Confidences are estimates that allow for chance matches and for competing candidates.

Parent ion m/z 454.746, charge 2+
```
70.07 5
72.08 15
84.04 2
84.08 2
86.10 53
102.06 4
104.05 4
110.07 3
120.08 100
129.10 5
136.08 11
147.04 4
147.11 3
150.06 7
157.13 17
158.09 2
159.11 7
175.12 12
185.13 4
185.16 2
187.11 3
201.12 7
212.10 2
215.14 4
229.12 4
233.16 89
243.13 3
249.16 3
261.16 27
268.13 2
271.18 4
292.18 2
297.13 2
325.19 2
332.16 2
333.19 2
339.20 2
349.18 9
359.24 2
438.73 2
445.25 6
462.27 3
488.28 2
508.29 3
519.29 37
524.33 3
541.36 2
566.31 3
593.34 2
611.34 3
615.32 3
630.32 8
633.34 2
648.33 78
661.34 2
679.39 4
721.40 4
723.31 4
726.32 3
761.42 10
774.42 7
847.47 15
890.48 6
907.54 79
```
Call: FLEGLSSR (very strong, 99%)
Modified residues: none
Molecular formula: C40H65N11O13
Bonds covered: 6 of 7
What each peak is: 175.12 [y1] | 349.18 [y3] | 462.27 [y4] | 519.29 [y5] | 648.33 [y6] | 761.42 [y7] | 261.16 [b2] | 158.09 [y1-NH3] | 332.16 [y3-NH3] | 630.32 [y6-H2O] | 233.16 [a2] | 201.12 [int. LS] | 215.14 [int. LE-CO] | 243.13 [int. LE] | 84.04 [imm. E-H2O] | 86.10 [imm. L/I] | 102.06 [imm. E] | 120.08 [imm. F]

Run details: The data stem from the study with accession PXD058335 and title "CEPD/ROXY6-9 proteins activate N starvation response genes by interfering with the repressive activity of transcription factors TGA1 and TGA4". Species: Arabidopsis thaliana. The protein sample was treated with trypsin for digestion. Mass spectrometer: Q Exactive HF. Note that fragments of known charge are reported as if singly charged.